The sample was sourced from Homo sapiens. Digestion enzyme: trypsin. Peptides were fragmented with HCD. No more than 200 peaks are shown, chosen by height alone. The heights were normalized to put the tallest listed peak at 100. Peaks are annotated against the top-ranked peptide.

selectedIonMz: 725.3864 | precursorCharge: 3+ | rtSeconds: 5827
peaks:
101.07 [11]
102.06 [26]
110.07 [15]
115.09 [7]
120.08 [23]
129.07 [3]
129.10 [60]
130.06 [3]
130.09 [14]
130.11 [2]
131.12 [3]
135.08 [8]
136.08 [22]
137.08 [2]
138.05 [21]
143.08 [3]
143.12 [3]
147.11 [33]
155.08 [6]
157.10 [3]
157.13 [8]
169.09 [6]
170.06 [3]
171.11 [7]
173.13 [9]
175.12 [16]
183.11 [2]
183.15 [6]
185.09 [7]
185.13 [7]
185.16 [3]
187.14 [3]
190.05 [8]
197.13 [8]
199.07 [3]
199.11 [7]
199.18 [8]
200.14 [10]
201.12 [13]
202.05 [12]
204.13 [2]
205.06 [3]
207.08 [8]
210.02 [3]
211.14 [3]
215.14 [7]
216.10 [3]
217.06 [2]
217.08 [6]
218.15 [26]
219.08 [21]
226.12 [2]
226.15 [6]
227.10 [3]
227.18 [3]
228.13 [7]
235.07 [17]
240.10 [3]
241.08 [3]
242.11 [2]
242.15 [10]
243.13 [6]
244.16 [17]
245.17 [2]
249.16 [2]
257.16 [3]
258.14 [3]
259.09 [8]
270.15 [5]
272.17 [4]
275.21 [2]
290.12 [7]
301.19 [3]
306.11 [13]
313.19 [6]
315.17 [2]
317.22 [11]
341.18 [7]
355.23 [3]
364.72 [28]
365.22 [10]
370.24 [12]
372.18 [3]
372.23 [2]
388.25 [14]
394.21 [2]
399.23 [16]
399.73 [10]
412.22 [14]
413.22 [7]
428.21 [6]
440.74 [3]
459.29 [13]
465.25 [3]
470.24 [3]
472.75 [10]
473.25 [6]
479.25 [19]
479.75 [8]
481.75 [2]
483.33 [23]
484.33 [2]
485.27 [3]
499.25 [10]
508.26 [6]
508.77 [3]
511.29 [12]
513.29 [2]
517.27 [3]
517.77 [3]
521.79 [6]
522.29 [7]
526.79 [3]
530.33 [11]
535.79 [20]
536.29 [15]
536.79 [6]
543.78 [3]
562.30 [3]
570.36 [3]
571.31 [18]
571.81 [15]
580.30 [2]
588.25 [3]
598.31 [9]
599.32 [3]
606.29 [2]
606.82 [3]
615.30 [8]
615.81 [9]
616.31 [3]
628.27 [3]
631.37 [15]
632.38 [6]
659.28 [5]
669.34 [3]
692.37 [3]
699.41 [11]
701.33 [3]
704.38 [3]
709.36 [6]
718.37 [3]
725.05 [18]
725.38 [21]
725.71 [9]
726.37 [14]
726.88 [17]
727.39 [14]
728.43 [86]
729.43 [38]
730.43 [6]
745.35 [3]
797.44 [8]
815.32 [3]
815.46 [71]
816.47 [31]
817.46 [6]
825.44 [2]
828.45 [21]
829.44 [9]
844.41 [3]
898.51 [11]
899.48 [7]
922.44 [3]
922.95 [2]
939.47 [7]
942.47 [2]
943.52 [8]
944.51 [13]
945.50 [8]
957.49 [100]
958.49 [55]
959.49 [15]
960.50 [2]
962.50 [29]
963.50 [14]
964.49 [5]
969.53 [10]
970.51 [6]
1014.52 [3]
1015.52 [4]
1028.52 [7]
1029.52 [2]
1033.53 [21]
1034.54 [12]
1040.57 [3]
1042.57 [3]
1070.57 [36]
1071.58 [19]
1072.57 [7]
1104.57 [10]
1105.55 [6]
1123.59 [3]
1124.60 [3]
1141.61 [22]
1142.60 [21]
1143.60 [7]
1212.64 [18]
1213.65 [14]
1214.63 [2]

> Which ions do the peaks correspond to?
101.07 (int. GA-CO) | 102.06 (imm. E) | 115.09 (int. AA-CO) | 120.08 (b3-H2O++) | 129.07 (int. GA) | 129.10 (y1-H2O) | 130.09 (y1-NH3) | 130.11 (y1-H2O 13C) | 143.08 (int. AA) | 143.12 (int. AV-CO) | 147.11 (y1) | 157.10 (int. SP-CO) | 157.13 (int. AI-CO) | 171.11 (int. AV) | 185.09 (int. SP) | 185.13 (int. AI) | 199.07 (int. SE-H2O) | 199.11 (int. PT) | 199.18 (int. IL-CO) | 200.14 (y2-H2O) | 201.12 (y2-NH3) | 207.08 (int. M(ox)S-CO) | 215.14 (int. EL-CO) | 217.06 (int. M(ox)S-H2O) | 217.08 (int. SE) | 218.15 (y2) | 219.08 (int. AM(ox)) | 227.18 (int. IL) | 235.07 (int. M(ox)S) | 241.08 (int. EE-H2O) | 242.15 (int. GAI) | 243.13 (int. EL) | 257.16 (b3) | 259.09 (int. EE) | 270.15 (int. PTA) | 290.12 (int. AAM(ox)) | 306.11 (int. AM(ox)S) | 313.19 (int. AAAV) | 315.17 (int. TAAA) | 317.22 (y3) | 341.18 (int. PTAA) | 355.23 (int. GAIL) | 364.72 (y8++) | 365.22 (y8++ 13C) | 370.24 (b4) | 388.25 (y4) | 399.23 (y9-H2O++) | 399.73 (y9-H2O++ 13C) | 412.22 (int. PTAAA) | 413.22 (int. PTAAA 13C) | 459.29 (y5) | 470.24 (b9-H2O++) | 472.75 (y10-H2O++) | 473.25 (y10-H2O++ 13C) | 479.25 (b9++) | 479.75 (b9++ 13C) | 481.75 (y10++) | 483.33 (b5) | 484.33 (b5 13C) | 485.27 (y11-CH4SO++) | 508.26 (y11-H2O++) | 508.77 (y11-H2O++ 13C) | 517.27 (y11++) | 517.77 (y11++ 13C) | 526.79 (b10-H2O++) | 530.33 (y6) | 535.79 (b10++) | 536.29 (b10++ 13C) | 536.79 (b10++ 13C2) | 543.78 (y12-H2O++) | 562.30 (b11-H2O++) | 570.36 (b6) | 571.31 (b11++) | 571.81 (b11++ 13C) | 598.31 (b12-NH3++) | 606.82 (b12++) | 631.37 (y7) | 632.38 (y7 13C) | 699.41 (b7) | 725.38 (precursor+++) | 728.43 (y8) | 729.43 (y8 13C) | 797.44 (y9-H2O) | 815.46 (y9) | 816.47 (y9 13C) | 828.45 (b8) | 939.47 (b9-H2O) | 957.49 (b9) | 958.49 (b9 13C) | 959.49 (b9 13C2) | 960.50 (b9 13C3) | 962.50 (y10) | 963.50 (y10 13C) | 969.53 (y11-CH4SO) | 1014.52 (b21++) | 1015.52 (y11-H2O) | 1033.53 (y11) | 1034.54 (y11 13C) | 1040.57 (y12-CH4SO) | 1070.57 (b10) | 1071.58 (b10 13C) | 1104.57 (y12) | 1123.59 (b11-H2O) | 1124.60 (b11-H2O 13C) | 1141.61 (b11) | 1142.60 (b11 13C) | 1143.60 (b11 13C2) | 1212.64 (b12)

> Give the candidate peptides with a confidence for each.
KGAILSEEELAAM(ox)SPTAAAVAK, probability 0.99

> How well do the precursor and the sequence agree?
From the calculated m/z, 725.3840, an error of +3.4 ppm follows.

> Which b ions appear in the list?
b3, b4, b5, b6, b7, b8, b9, b10, b11, b12 and b21.

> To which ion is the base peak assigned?
What appears at m/z 957.49 is b9, namely the first 9 residues (KGAILSEEE), charge 1+.